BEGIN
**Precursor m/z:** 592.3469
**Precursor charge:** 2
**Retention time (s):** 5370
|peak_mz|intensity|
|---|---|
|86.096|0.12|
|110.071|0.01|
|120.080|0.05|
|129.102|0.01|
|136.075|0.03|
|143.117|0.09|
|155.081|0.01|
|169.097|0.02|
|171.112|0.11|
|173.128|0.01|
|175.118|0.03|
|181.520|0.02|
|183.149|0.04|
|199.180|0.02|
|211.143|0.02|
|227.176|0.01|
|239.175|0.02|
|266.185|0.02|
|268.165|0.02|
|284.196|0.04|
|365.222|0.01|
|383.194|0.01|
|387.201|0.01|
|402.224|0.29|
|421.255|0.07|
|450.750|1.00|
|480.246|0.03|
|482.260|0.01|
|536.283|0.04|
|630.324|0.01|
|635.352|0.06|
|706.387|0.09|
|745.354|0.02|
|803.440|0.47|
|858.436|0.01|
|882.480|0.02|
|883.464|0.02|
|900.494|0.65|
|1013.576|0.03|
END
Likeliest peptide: GILPPAVDVFR (confident, 99%)
Modifications: none
Calculated monoisotopic mass: 1182.6761 Da
Mass error: +2.7 ppm
Explained intensity: 95%
Backbone bonds with an ion: 8 of 10
Organism: Toxoplasma gondii
Neutral mass: 1182.679 Da
Order not shown by the fragments: G1-I2, V9-F10
Peak assignments:
immonium L/I	86.096
immonium F	120.080
a_2	143.117
internal-PA	169.097
b_2	171.112
y_1	175.118
internal-LP-CO	183.149
internal-IL-CO	199.180
internal-LP	211.143
internal-IL	227.176
b_3-H2O	266.185
internal-PAV	268.165
b_3	284.196
internal-PAVD	383.194
y_7²⁺	402.224
y_3	421.255
y_8²⁺	450.750
internal-PPAVD	480.246
internal-PAVDV	482.260
y_4	536.283
y_5	635.352
y_6	706.387
y_7	803.440
y_8-H2O	882.480
y_8-NH3	883.464
y_8	900.494
y_9	1013.576

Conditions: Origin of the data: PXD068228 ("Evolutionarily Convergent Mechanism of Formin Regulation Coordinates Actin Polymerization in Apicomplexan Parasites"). Species of origin: Toxoplasma gondii ME49. The study asks how formin 1 (FRM1) in Toxoplasma gondii is positioned at the parasite apex and regulated during the switch from intracellular replication to motility. Proteins bound to beads, likely co-purifying with FRM1, were identified by mass spectrometry; this revealed a complex with a protein methyltransferase. Sample details: strain: ME49; extract: in-gel tryptic digest. The proteins were cleaved with trypsin. The data come from Orbitrap Eclipse.